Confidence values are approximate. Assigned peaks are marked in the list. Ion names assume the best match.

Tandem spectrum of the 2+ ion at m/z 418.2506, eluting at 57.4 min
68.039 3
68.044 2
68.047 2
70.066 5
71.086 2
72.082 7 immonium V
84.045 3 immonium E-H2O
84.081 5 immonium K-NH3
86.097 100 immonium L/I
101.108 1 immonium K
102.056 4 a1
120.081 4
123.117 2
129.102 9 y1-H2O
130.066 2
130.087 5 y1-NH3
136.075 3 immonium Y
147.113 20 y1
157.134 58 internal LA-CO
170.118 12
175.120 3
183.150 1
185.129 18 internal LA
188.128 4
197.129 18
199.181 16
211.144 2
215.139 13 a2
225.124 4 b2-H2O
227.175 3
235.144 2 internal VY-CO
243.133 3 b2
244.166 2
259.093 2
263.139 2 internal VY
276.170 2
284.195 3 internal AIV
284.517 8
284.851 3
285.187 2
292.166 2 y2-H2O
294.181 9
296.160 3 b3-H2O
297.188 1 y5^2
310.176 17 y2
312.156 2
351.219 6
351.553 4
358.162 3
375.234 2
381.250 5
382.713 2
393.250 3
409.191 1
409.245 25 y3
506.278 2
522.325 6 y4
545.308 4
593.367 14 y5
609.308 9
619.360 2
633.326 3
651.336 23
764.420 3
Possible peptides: {"ELAIVYK": 0.98}
Mods: none | Chemical formula: C40H66N8O11 | Monoisotopic mass: 834.4851 Da | Explained intensity: 65% | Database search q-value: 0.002 | Order not shown by the fragments: E1-L2

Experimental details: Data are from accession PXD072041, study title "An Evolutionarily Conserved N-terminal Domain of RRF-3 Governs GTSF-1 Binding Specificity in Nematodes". Species listed for the study: Caenorhabditis briggsae and Pristionchus pacificus. Sample conditions: material: whole animals (gravid adults); genotype: wild type; treatment: IgG control (rabbit IgG); time: adult; extract: immunoprecipitation. Peptides were produced with trypsin as the protease. The instrument in this experiment was Q Exactive Plus; ions were fragmented by HCD.